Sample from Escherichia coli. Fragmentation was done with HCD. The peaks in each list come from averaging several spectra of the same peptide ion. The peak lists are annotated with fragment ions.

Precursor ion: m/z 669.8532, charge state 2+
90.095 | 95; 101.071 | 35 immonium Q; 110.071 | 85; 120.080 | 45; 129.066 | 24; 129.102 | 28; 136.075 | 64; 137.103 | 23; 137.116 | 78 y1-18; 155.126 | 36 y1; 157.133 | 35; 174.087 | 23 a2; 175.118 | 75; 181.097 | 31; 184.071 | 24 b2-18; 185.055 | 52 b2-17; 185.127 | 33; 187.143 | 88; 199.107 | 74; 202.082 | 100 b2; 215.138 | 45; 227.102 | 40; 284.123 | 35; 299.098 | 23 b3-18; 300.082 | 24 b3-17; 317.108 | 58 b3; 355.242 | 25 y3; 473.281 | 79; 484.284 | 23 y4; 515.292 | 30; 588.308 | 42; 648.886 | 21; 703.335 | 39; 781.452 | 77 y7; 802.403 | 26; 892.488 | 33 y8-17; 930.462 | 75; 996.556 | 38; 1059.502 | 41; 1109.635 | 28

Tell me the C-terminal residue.
K (lysine).

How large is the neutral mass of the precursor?
Using (m/z − 1.00728) × 2, the mass is 1337.692 Da.

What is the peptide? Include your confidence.
NSDIQPTVESLK(+8)
Confidence: 0.99

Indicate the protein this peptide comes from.
Histidine-binding periplasmic protein (hisJ, P0AEU0), residues 121 to 132.

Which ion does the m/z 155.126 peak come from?
For m/z 155.126, the assignment is y1: the last residue (K), charge 1+.